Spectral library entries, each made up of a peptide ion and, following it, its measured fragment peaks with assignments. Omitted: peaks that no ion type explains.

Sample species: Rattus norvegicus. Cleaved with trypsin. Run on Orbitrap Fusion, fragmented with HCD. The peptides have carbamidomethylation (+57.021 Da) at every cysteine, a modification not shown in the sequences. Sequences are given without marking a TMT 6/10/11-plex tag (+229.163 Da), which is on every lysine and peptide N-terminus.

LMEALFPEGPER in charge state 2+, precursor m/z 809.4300
<pre>
120.081 0.187 immonium F
158.092 0.047 y1-17
175.119 0.111 y1
230.170 1.000 intact tag
284.124 0.091 internal-PEG
315.259 0.152 a1
343.255 0.246 b1
384.188 0.045 y3-17
441.209 0.066 y4-17
458.236 0.193 y4
474.295 0.066 b2
510.220 0.030 internal-PEGPE
575.343 0.037 a3
603.339 0.126 b3
667.304 0.038 y6-17
674.375 0.186 b4
684.333 0.072 y6
759.465 0.044 a5
787.458 0.194 b5
906.533 0.038 a6
934.530 0.063 b6
944.485 0.039 y8
1015.524 0.060 y9
1144.562 0.048 y10
1275.607 0.120 y11
</pre>
Match probability: 0.99

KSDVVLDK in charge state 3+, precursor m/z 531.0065
<pre>
230.170 0.290 intact tag
294.218 0.022 b1^2+
337.734 0.022 b2^2+
376.276 0.271 y1
395.247 1.000 b3^2+
444.782 0.175 b4^2+
491.303 0.124 y2
494.316 0.147 b5^2+
550.858 0.034 b6^2+
587.428 0.017 b1
604.387 0.169 y3
608.372 0.112 b7^2+
703.455 0.080 y4
789.488 0.137 b3
802.522 0.072 y5
888.556 0.054 b4
959.629 0.019 a5
987.624 0.045 b5
1004.582 0.041 y7
1100.708 0.015 b6
1215.733 0.022 b7
</pre>
Match probability: 0.99

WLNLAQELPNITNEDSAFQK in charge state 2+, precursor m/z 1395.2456
<pre>
120.081 0.024 immonium F
159.092 0.019 immonium W
184.108 0.025 internal-PN-28
200.103 0.023 internal-AQ
200.139 0.040 internal-LN-28
212.103 0.160 internal-PN
215.139 0.019 internal-IT
228.134 0.060 internal-LN
230.170 1.000 intact tag
258.109 0.026 internal-QE
299.172 0.028 internal-NLA
325.187 0.078 internal-LPN
329.145 0.032 internal-AQE
376.276 0.197 y1
388.255 0.232 a1
416.250 0.474 b1
426.235 0.024 internal-PNIT
486.324 0.043 y2-18
487.308 0.046 y2-17
501.339 0.061 a2
504.335 0.073 y2
529.334 0.292 b2
615.382 0.099 a3
643.377 0.521 b3
651.403 0.094 y3
722.440 0.046 y4
728.466 0.102 a4
756.461 0.209 b4
799.502 0.039 a5
809.472 0.119 y5
827.498 0.208 b5
924.500 0.050 y6
927.561 0.041 a6
955.557 0.117 b6
1056.607 0.044 a7
1084.600 0.135 b7
</pre>
Match probability: 0.99

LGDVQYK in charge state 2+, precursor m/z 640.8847
<pre>
230.170 1.000 intact tag
315.259 0.104 a1
343.254 0.098 b1
376.276 0.255 y1
400.276 0.088 b2
515.303 0.539 b3
539.339 0.357 y2
586.376 0.031 a4
614.371 0.103 b4
631.880 0.021 p-18^2+
632.371 0.042 p-17^2+
649.386 0.015 y3-18
650.372 0.050 y3-17
667.398 0.103 y3
714.435 0.049 a5
742.430 0.279 b5
766.466 0.145 y4
877.498 0.045 a6
881.493 0.059 y5
905.493 0.076 b6
938.514 0.130 y6
</pre>
Match probability: 0.99

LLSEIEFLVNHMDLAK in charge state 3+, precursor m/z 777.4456
<pre>
120.081 0.337 immonium F
224.114 0.038 internal-NH-28
230.170 0.361 intact tag
243.134 0.040 internal-EI
252.109 0.117 internal-NH
269.106 0.055 internal-HM
315.259 0.087 a1
343.254 0.183 b1
351.178 0.032 internal-VNH
376.276 0.303 y1
383.150 0.023 internal-NHM
384.134 0.052 internal-HMD
390.202 0.026 internal-IEF
428.344 0.023 a2
447.313 0.305 y2
456.339 0.157 b2
472.266 0.065 y6^2+
497.218 0.022 internal-HMDL
498.177 0.047 internal-NHMD
525.360 0.034 b3-18
543.371 0.105 b3
560.397 0.365 y3
644.419 0.086 a4
654.403 0.050 b4-18
672.414 0.610 b4
675.424 0.457 y4
757.503 0.063 a5
785.498 0.347 b5
806.465 0.384 y5
877.457 0.032 b13-17^2+
885.969 0.028 b13^2+
886.545 0.075 a6
914.540 1.000 b6
943.524 0.117 y6
1033.613 0.106 a7
1040.541 0.038 y7-17
1043.599 0.022 b7-18
1057.567 0.104 y7
1061.608 0.525 b7
1146.698 0.033 a8
1156.637 0.034 y8
1174.692 0.207 b8
1273.760 0.073 b9
1387.803 0.052 b10
</pre>
Match probability: 0.99